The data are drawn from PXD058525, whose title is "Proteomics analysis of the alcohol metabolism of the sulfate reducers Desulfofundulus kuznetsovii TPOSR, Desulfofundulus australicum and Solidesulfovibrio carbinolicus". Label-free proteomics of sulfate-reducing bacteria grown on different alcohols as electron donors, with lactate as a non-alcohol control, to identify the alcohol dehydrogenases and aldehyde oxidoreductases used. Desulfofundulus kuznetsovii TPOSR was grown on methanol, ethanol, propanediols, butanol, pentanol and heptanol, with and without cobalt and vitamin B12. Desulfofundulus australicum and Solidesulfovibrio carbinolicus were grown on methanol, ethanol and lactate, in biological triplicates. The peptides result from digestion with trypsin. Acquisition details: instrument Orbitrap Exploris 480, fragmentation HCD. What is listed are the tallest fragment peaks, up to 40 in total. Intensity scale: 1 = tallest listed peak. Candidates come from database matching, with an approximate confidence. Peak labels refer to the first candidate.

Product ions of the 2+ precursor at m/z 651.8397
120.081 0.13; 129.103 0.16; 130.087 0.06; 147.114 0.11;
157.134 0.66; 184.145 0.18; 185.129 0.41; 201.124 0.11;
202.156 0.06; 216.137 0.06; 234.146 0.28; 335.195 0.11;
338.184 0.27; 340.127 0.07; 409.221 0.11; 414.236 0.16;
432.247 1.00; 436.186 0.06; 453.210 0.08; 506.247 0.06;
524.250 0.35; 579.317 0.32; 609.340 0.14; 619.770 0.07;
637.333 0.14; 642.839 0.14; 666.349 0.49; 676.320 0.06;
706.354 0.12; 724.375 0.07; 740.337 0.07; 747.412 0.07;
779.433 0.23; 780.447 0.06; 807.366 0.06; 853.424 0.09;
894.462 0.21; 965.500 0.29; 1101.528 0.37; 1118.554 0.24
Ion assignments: {"120.081": "immonium F", "129.103": "y1-H2O", "130.087": "y1-NH3", "147.114": "y1", "157.134": "a2", "185.129": "b2", "201.124": "int(LS)", "216.137": "y2-H2O", "234.146": "y2", "335.195": "y3", "338.184": "b3", "340.127": "int(H[+15.9949]AD)", "409.221": "b4", "414.236": "y4-H2O", "432.247": "y4", "453.210": "int(LH[+15.9949]AD)", "524.250": "b5", "579.317": "y5", "609.340": "a6", "637.333": "b6", "642.839": "precursor-H2O^2", "666.349": "y6", "706.354": "b7-H2O", "779.433": "y7", "853.424": "b8-H2O", "894.462": "y8", "965.500": "y9", "1101.528": "y10-NH3", "1118.554": "y10"}
ID: ALH[+15.9949]ADLSFPTSK (90%)
Mods: oxidation on H3
Theoretical neutral mass: 1301.6616 Da
Precursor error: +2.5 ppm
Share of listed intensity explained: 89%
Cleavages seen: 10 of 11
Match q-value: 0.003
Source protein: Small ribosomal subunit protein uS8 (rpsH, A0A4P6I3H3)
Protein positions: 20-31
Measured neutral mass: 1301.665 Da